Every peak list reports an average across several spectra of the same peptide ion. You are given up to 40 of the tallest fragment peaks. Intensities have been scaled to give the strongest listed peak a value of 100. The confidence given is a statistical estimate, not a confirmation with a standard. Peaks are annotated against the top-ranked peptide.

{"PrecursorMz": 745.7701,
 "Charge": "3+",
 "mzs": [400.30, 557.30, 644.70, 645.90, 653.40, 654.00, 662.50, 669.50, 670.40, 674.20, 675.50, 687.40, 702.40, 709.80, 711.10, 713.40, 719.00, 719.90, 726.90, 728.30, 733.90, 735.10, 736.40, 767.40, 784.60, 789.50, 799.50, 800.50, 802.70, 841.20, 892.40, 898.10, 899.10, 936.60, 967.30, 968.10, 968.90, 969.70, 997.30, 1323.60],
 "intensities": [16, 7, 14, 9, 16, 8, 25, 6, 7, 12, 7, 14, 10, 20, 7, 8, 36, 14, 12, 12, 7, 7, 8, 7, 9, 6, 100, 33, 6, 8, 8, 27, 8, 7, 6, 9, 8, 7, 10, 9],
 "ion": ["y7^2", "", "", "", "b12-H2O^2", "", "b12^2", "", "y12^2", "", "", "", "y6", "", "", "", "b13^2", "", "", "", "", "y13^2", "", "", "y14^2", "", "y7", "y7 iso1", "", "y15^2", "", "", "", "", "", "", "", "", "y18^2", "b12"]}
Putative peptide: ELAQLLVEVAEKLPSIDLVR [fairly confident]
Mods: none; Calculated mass: 2234.2886 Da; Matched intensity: 52%; Bond coverage: 8 of 19; Order not shown by the fragments: E1-L2, A3-L5, V9-K12, S15-R20

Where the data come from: The sample was taken from Rattus norvegicus. Fragmentation mode: CID. MS2 resolution: low (0.5 m/z tolerance).